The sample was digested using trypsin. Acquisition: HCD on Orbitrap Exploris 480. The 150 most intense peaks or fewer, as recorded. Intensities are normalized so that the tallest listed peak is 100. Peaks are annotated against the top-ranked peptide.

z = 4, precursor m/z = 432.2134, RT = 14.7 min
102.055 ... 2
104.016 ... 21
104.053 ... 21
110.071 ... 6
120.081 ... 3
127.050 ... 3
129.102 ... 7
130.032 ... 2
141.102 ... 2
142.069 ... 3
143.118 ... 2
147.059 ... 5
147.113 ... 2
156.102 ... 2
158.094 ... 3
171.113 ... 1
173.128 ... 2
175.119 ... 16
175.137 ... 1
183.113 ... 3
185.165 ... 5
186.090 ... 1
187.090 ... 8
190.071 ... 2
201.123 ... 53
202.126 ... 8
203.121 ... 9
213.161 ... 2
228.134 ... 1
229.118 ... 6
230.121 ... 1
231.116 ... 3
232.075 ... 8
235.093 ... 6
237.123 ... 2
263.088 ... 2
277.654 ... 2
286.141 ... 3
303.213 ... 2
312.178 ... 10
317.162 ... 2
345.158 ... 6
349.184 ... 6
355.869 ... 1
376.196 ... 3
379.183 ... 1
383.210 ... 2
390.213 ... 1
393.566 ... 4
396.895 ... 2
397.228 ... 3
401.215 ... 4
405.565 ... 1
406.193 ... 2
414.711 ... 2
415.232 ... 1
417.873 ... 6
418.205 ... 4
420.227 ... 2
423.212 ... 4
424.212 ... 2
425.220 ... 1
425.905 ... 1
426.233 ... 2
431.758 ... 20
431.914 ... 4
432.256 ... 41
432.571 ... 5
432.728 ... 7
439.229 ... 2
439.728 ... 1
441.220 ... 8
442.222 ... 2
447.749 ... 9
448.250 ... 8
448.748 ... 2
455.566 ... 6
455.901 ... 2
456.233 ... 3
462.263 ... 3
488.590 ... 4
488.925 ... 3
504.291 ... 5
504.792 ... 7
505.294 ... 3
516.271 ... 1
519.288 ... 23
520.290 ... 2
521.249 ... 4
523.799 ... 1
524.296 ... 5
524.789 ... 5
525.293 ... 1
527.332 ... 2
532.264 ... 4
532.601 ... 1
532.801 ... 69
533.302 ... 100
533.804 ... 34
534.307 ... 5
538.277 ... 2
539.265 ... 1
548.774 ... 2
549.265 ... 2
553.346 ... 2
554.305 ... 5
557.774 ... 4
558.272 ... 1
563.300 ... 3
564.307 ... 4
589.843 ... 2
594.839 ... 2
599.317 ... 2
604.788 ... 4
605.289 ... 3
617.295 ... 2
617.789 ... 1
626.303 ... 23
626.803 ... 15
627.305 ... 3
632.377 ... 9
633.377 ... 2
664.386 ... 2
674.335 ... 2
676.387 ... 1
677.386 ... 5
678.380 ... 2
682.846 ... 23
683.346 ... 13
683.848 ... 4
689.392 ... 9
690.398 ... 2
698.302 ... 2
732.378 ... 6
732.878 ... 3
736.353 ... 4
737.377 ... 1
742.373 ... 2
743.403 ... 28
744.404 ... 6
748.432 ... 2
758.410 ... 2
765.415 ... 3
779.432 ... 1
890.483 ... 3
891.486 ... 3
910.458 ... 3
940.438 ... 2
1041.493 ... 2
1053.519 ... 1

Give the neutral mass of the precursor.
First m/z − 1.00728, then × 4: 1724.824 Da.

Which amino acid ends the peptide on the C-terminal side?
R = arginine.

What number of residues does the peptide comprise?
14 residues.

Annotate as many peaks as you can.
immonium E	102.055
immonium M	104.053
immonium H	110.071
y1-NH3	158.094
y1	175.119
y5+++	229.118
a2	235.093
b2	263.088
y4++	277.654
y2	312.178
b6-NH3++	376.196
y10+++	417.873
y10+++ isotope	418.205
y3-H2O	423.212
y3-H2O isotope	424.212
y3	441.220
y3 isotope	442.222
y11+++	455.566
y11+++ isotope	455.901
y11+++ 2nd isotope	456.233
y12+++	488.590
y12+++ isotope	488.925
b9++	521.249
y13+++	532.264
y13+++ isotope	532.601
y9-H2O++	548.774
y9-NH3++	549.265
y4	554.305
y9++	557.774
y9++ isotope	558.272
y10-H2O++	617.295
y10++	626.303
y10++ isotope	626.803
y10++ 2nd isotope	627.305
y11-NH3++	674.335
y11++	682.846
y11++ isotope	683.346
y11++ 2nd isotope	683.848
y12++	732.378
y12++ isotope	732.878
y6	742.373
y8-H2O	940.438
b9	1041.493

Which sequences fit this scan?
MMVIHRDTGMIEHR
Confidence: confident, 99%

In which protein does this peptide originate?
S-adenosylmethionine:tRNA ribosyltransferase-isomerase (queA, B2UQ15), residues 32 to 45.